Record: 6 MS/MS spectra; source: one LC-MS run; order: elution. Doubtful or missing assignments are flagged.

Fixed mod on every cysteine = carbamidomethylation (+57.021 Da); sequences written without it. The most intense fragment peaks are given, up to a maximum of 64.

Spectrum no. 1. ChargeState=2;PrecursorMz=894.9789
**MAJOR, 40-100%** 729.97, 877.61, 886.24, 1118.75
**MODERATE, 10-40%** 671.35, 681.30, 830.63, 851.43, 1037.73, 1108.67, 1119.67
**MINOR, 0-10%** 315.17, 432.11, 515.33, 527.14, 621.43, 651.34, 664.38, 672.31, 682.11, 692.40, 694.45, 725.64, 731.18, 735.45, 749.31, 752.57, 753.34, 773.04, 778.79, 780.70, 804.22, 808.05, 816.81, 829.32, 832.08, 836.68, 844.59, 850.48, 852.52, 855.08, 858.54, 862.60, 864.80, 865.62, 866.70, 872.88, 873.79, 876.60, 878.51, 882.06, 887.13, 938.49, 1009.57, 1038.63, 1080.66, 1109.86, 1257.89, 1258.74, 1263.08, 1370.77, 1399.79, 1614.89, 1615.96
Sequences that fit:
  ASGDAIRPAVVAPGHGTGR (0.99)
Peaks accounted for: 315.17 y3-H2O, 515.33 b6, 527.14 y5, 664.38 y7-NH3, 671.35 b7, 672.31 b7 isotope, 681.30 y7, 682.11 y7 isotope, 694.45 y14(2+), 729.97 y15(2+), 735.45 y8-NH3, 752.57 y8, 851.43 y9, 852.52 y9 isotope, 886.24 p-H2O(2+), 938.49 b10, 1037.73 b11, 1038.63 b11 isotope, 1080.66 a12, 1108.67 b12, 1109.86 b12 isotope, 1118.75 y12, 1119.67 y12 isotope, 1370.77 y14-NH3, 1399.79 b15, 1614.89 b18, 1615.96 b18 isotope

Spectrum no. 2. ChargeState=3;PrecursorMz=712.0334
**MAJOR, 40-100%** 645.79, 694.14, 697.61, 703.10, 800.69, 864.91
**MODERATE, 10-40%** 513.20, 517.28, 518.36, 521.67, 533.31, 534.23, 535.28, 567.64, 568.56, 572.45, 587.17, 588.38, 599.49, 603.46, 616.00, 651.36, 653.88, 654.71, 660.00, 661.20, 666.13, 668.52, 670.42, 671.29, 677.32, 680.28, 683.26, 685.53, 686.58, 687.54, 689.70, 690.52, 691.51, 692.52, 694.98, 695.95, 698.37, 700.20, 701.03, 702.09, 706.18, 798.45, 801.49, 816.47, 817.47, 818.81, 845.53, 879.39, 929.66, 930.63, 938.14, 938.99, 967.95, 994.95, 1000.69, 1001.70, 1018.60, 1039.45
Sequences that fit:
  SATPRPGHTDNAIEVNDLVK (0.85)
  something unlisted (0.15)
Peaks accounted for: 603.46 b12(2+), 660.00 b13(2+), 666.13 y12(2+), 687.54 y6, 706.18 p-H2O(3+), 816.47 y7, 929.66 y8, 938.14 y17(2+), 1000.69 y9

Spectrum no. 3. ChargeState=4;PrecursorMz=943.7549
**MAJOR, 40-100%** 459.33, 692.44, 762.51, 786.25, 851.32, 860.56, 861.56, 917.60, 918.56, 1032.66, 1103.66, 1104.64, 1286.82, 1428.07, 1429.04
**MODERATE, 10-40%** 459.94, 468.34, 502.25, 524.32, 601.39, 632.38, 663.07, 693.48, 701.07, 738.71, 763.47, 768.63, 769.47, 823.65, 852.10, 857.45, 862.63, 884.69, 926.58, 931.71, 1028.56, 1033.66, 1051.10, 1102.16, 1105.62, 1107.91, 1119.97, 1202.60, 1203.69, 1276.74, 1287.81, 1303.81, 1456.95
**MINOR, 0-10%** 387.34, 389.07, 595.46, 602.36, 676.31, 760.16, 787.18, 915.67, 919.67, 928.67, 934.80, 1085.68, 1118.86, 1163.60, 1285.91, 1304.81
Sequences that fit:
  VRPDTPERQELVDN[Deamidated]HAELLAALTVADGPAPAHVIR (0.40)
  VRPDTPERQ[Deamidated]ELVDNHAELLAALTVADGPAPAHVIR (0.20)
  VRPDTPERQELVDNHAELLAALTVADGPAPAHVIR isolated at M+1 (0.10)
  VRPDTPER[Deamidated]QELVDNHAELLAALTVADGPAPAHVIR (0.05)
  something unlisted (0.25)
Peaks accounted for for the leading candidate: 387.34 y3, 459.33 y9(2+), 468.34 b4, 524.32 y4, 595.46 y5, 692.44 y6, 693.48 y6 isotope, 762.51 b20(3+), 763.47 y7, 768.63 b13(2+), 786.25 b21(3+), 860.56 y8, 861.56 y8 isotope, 917.60 y9, 918.56 y9 isotope, 1032.66 y10, 1033.66 y10 isotope, 1051.10 b18(2+), 1085.68 y11-H2O, 1103.66 y11, 1104.64 y11 isotope, 1107.91 b19(2+), 1202.60 y12, 1203.69 y12 isotope, 1276.74 b23-H2O(2+), 1285.91 b23(2+), 1303.81 y13, 1304.81 y13 isotope, 1428.07 b26(2+), 1456.95 b27(2+)

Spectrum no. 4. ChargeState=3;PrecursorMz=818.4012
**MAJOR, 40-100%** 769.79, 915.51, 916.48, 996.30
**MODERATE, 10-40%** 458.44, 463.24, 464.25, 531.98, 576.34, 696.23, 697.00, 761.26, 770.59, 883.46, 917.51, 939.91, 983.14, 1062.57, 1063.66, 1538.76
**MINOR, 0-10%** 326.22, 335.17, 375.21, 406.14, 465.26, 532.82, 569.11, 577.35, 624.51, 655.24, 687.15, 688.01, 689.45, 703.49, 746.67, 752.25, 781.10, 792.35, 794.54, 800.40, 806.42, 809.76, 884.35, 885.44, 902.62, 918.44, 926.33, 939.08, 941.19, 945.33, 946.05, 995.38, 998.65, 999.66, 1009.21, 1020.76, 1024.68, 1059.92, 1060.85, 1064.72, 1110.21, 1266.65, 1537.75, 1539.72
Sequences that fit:
  HPGPWSPDQ[Deamidated]LAGFFPEIIGACR (0.75)
  something unlisted (0.25)
Peaks accounted for: 335.17 y2, 406.14 y3, 458.44 y8(2+), 463.24 y4, 464.25 y4 isotope, 531.98 y9(2+), 576.34 y5, 577.35 y5 isotope, 689.45 y6, 696.23 b13(2+), 769.79 b14(2+), 800.40 y7-H2O, 915.51 y8, 939.91 y17(2+) or b17(2+), 996.30 b18(2+), 1062.57 y9, 1063.66 y9 isotope, 1110.21 y20(2+), 1266.65 y11, 1538.76 b14, 1539.72 b14 isotope

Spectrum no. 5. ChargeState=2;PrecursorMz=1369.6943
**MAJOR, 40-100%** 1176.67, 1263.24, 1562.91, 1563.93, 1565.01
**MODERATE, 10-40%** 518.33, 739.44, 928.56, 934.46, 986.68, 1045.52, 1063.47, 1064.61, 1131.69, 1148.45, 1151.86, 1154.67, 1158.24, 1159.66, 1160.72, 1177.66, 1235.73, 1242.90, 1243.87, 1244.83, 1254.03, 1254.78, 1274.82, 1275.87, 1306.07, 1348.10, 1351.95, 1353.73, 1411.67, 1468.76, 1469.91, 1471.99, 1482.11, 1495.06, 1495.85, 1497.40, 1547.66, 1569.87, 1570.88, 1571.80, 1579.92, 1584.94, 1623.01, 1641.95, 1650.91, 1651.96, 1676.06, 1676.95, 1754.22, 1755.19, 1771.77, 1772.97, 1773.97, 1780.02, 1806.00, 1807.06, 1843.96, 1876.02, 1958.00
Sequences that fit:
  LTPLGLWN[Deamidated]AMATGHDAEQVVDVLMR (0.25)
  something unlisted (0.75)
Peaks accounted for: 518.33 y4, 1063.47 y19-H2O(2+), 1159.66 y10, 1160.72 y10 isotope, 1274.82 y11, 1411.67 y12, 1468.76 y13, 1469.91 y13 isotope, 1569.87 y14, 1579.92 b15, 1650.91 b16, 1651.96 b16 isotope, 1771.77 y16, 1772.97 y16 isotope, 1780.02 b17, 1958.00 y18

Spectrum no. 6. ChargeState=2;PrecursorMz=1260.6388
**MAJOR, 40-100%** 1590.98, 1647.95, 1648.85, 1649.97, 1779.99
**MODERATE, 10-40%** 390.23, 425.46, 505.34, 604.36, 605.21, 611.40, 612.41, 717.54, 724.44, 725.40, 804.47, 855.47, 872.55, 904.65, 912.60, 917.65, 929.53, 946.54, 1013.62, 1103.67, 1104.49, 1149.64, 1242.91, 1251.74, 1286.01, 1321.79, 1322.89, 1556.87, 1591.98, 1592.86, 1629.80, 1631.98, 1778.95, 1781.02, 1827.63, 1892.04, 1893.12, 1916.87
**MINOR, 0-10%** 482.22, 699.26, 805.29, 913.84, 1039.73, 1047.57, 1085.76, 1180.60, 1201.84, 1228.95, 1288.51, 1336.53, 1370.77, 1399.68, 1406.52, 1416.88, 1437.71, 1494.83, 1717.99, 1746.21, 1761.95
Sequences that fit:
  QSLLWLMGPGDAFGELSLVDGGTR isolated at M+1 (0.99)
Peaks accounted for: 390.23 y4, 425.46 b4-NH3, 505.34 y5, 604.36 y6, 611.40 b5-NH3, 612.41 b5-NH3 isotope, 717.54 y7, 724.44 b6-NH3, 725.40 b6-NH3 isotope, 804.47 y8, 805.29 y8 isotope, 855.47 b7-NH3, 872.55 b7, 912.60 b8-NH3, 917.65 y9, 929.53 b8, 946.54 y19(2+), 1039.73 y20(2+), 1085.76 y11-H2O, 1103.67 y11, 1104.49 y11 isotope, 1180.60 b11-H2O, 1321.79 y13, 1322.89 y13 isotope, 1399.68 b13-NH3, 1416.88 b13, 1590.98 y16, 1591.98 y16 isotope, 1647.95 y17, 1761.95 y18-NH3, 1778.95 y18, 1779.99 y18 isotope, 1892.04 y19

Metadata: The sample derives from Cutibacterium granulosum DSM 20700. The sample was digested using trypsin. Note that the data were acquired on Orbitrap Fusion Lumos with CID fragmentation. Fragments were measured at unit resolution, so match them within 0.5 m/z.